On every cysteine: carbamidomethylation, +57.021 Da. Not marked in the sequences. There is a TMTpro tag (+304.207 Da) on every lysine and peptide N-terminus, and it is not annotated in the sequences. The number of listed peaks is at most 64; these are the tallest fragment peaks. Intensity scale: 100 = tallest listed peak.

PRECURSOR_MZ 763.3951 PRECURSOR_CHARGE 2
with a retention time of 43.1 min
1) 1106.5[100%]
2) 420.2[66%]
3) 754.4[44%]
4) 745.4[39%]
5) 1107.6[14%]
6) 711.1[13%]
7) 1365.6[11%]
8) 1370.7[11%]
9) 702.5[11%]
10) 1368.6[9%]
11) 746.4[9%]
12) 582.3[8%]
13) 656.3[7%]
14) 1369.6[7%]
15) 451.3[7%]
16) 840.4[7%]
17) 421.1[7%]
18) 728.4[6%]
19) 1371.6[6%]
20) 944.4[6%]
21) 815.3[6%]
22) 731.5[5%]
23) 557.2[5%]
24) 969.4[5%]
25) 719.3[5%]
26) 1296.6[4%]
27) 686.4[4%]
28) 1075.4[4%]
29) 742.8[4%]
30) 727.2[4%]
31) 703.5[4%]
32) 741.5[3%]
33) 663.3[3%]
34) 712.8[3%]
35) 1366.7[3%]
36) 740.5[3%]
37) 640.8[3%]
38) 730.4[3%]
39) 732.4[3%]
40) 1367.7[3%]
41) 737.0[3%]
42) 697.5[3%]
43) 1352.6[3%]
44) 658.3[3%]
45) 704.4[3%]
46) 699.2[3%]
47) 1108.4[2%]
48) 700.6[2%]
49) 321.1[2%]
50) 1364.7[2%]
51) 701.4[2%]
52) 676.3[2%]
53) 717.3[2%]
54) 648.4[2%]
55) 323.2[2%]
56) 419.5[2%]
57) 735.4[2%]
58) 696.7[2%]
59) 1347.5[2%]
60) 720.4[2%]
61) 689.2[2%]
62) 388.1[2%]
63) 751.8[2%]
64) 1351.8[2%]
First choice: N(deam)HEEEMK
Probability: 98%
Chemical formula: C52[13C]14H106N12[15N]4O22S; Monoisotopic mass: 1524.7739 Da; Mass error: +1.1 ppm; Intensity explained: 55%; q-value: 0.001; Observed mass: 1524.776 Da; Order not fixed by the main ion series: none
Annotated peaks: 1106.5 (y6); 420.2 (b1); 754.4 (precursor-H2O²⁺); 1107.6 (y6 13C); 582.3 (y2); 451.3 (y1); 840.4 (y4); 421.1 (b1 13C); 944.4 (b5); 815.3 (b4); 557.2 (b2); 969.4 (y5); 686.4 (b3); 1075.4 (b6); 658.3 (a3)

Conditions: In terms of species, the sample is from Homo sapiens. Sample details: strain: HEK293; material: streptavidin pulldown of cell lysate; extract: biotinylated proteins (BASU proximity labelling, streptavidin enrichment); mixed conditions: ZIKV sfRNA-BoxB or control RNA motif, Zika virus or mock infection. Digestion was done with trypsin. Mass spectrometer: Q Exactive HF. Fragmentation method: CID. Fragments were measured at unit resolution, so match them within 0.5 m/z.